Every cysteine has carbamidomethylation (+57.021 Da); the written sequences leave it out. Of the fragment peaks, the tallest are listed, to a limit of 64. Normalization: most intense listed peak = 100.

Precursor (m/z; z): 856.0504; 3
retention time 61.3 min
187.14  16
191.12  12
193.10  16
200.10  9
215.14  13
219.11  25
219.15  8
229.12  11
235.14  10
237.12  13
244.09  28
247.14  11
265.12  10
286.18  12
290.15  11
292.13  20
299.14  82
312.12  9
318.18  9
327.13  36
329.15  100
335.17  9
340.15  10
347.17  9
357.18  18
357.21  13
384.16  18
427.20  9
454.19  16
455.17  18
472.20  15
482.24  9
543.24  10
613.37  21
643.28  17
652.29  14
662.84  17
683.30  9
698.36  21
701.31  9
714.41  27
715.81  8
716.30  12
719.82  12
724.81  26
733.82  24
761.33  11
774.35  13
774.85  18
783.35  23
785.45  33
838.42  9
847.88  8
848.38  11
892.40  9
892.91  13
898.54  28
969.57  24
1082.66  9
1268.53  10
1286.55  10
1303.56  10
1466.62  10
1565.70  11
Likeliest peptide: QDLDAGTKDEETYVFAAGYYYF 0.90
Mods: none
Elemental formula: C119H160N24O40
Calculated monoisotopic mass: 2565.1224 Da
Matched intensity: 48%
Cleavages seen: 10 of 21
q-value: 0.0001
Protein match: Outer membrane protein (VSAL_I1132, B6EJ86)
Neutral mass: 2565.129 Da
Residues the ladder does not order: Q1-D2, G6-T7, K8-T12, F15-A16, A17-Y20, Y21-F22
Matched peaks:
y2: 329.15
b2: 244.09
b13-H2O(2+): 724.81
b13(2+): 733.82
b14(2+): 783.35
internal AGY: 292.13
b3: 357.18
b4-NH3: 455.17
internal GYY: 384.16
b14-NH3(2+): 774.85
b12-H2O(2+): 643.28
b4-H2O: 454.19
b4: 472.20
b12(2+): 652.29
b14-H2O(2+): 774.35
b16(2+) M+1: 892.91
internal FAA: 290.15
b14: 1565.70
b15-NH3(2+): 848.38
b5: 543.24
b3-NH3: 340.15
b12-NH3: 1286.55
b12: 1303.56
b13: 1466.62
b7: 701.31
internal VFA: 318.18
b7-H2O: 683.30
internal FAAG: 347.17
b16(2+): 892.40
internal AAG: 200.10
b15-H2O(2+): 847.88

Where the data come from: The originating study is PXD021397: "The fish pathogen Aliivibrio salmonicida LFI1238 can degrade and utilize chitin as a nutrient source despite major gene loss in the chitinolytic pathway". Organism: Aliivibrio salmonicida LFI1238. Sample conditions: strain: LFI1238; medium: minimal medium with 1% beta-chitin as sole carbon source; time: mid-exponential phase. Digestion was done with trypsin. These are HCD spectra acquired on Q Exactive.